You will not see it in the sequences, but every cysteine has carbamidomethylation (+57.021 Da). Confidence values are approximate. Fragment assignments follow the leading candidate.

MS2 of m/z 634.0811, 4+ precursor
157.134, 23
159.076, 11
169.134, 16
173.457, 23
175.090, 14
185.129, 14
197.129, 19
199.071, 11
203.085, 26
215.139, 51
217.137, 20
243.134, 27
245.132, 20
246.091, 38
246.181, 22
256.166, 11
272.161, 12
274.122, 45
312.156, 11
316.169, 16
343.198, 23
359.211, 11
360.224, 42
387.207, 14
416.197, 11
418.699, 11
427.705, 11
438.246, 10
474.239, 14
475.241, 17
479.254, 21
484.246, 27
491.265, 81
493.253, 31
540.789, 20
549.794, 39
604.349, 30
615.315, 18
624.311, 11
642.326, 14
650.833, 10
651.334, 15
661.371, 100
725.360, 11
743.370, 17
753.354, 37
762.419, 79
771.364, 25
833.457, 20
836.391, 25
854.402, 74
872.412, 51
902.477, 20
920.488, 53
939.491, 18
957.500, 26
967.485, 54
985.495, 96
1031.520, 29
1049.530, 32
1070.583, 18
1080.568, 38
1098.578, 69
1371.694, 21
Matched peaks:
| m/z | ion |
|---|---|
| 661.371 | y(6) |
| 985.495 | b(9) |
| 491.265 | y(4) |
| 762.419 | y(7) |
| 854.402 | b(8)-H2O |
| 1098.578 | b(10) |
| 967.485 | b(9)-H2O |
| 920.488 | y(9) |
| 872.412 | b(8) |
| 215.139 | a(2) |
| 274.122 | MAA internal |
| 360.224 | y(3) |
| 549.794 | b(10)²⁺ |
| 1080.568 | b(10)-H2O |
| 246.091 | MN internal |
| 753.354 | b(7)-H2O |
| 1049.530 | y(10) |
| 493.253 | b(9)²⁺ |
| 604.349 | y(5) |
| 1031.520 | y(10)-H2O |
| 243.134 | b(2) |
| 484.246 | b(9)-H2O²⁺ |
| 957.500 | a(9) |
| 203.085 | MA internal |
| 771.364 | b(7) |
| 157.134 | AI-CO internal |
| 343.198 | y(3)-NH3 |
| 246.181 | y(2) |
| 1371.694 | b(13) |
| 833.457 | y(8) |
| 245.132 | LM internal |
| 902.477 | y(9)-H2O |
| 217.137 | LM-CO internal |
| 540.789 | b(10)-H2O²⁺ |
| 615.315 | b(11)²⁺ |
| 1070.583 | a(10) |
| 743.370 | a(7) |
| 316.169 | LMA internal |
| 651.334 | b(12)²⁺ 13C |
| 642.326 | b(6) |
| 185.129 | AI internal |
| 387.207 | LMAA internal |
| 474.239 | y(4)-NH3 |
| 175.090 | MA-CO internal |
| 272.161 | a(3) |
| 427.705 | b(8)-H2O²⁺ |
| 416.197 | GIMN internal |
| 159.076 | SA internal |
| 256.166 | AAI internal |
| 624.311 | b(6)-H2O |
| 438.246 | b(4)-H2O |
| 650.833 | b(12)²⁺ |
Proposed peptides:
- EIGREGETLLMAAIESATGIMNVK | 0.99
PTMs: none | Theoretical neutral mass: 2532.2928 Da | Precursor mass error: +1.0 ppm | Backbone bonds with an ion: 18 of 23 | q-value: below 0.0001 | Protein: Citrate lyase subunit beta (citE, D5RB16)

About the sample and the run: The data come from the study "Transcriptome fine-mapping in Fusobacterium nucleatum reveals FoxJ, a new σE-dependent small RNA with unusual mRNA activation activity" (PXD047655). The sample was taken from Fusobacterium nucleatum subsp. nucleatum ATCC 23726. Recorded for this sample: strain: ATCC 23726; material: cells; genome: NZ_CP028109.1. The proteins were cleaved with trypsin. Setup: Orbitrap Fusion, HCD.